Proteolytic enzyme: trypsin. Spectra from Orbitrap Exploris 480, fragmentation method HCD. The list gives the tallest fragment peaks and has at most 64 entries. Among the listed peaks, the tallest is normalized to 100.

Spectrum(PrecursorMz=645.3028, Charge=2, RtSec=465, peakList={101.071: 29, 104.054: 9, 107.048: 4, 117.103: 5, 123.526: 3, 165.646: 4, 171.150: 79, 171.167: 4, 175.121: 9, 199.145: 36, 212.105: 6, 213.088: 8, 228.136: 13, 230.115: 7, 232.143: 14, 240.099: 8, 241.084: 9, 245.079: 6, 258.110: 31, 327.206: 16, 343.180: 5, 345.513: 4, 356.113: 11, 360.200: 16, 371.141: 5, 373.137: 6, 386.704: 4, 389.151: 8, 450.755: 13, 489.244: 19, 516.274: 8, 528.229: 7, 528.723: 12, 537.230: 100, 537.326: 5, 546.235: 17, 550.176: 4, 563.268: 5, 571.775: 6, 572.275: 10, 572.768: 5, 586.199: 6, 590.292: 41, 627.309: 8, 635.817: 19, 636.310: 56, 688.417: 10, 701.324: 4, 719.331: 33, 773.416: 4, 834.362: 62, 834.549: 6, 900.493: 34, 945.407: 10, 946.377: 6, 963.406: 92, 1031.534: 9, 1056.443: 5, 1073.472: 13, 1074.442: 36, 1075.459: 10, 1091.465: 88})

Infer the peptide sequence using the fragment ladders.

At charge 2+, a precursor m/z of 645.3028 gives a neutral mass of 1288.591 Da.

Take water plus a proton (19.018) as the start and read the y series from the C-terminus:
y1 175.121: +156.103 = R
y2 232.143: +57.022 = G
y3 360.200: +128.057 = Q
y4 489.244: +129.044 = E
y5 590.292: +101.048 = T
y6 719.331: +129.039 = E
y7 834.362: +115.031 = D
y8 963.406: +129.044 = E
y9 1091.465: +128.059 = Q
From the last y ion up to MH+: 198.13 = a mass that would fit V + V

The b-ion series, read from the N-terminus, with a start of 1.007 (one proton):
b2 199.145: +198.138 = a mass that would fit V + V
b3 327.206: +128.061 = Q

From these steps alone: [gap 198.138]QEDETEQGR.

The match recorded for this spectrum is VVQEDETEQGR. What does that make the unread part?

198.138 = VV (calculated 198.137)
The whole peptide comes to 1288.590 Da, against 1288.591 measured.

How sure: 0.99
Peak assignments: imm Q at 101.071 | a2 at 171.150 | y1 at 175.121 | b2 at 199.145 | int VQ at 228.136 | int QE-28 at 230.115 | y2 at 232.143 | int QE-18 at 240.099 | int ED at 245.079 | int QE at 258.110 | b3 at 327.206 | y3 at 360.200 | int QED at 373.137 | y4 at 489.244 | y9-18^2 at 537.230 | y9^2 at 546.235 | y5 at 590.292 | y6-18 at 701.324 | y6 at 719.331 | y7 at 834.362 | y8-17 at 946.377 | y8 at 963.406 | y9-17 at 1074.442 | y9 at 1091.465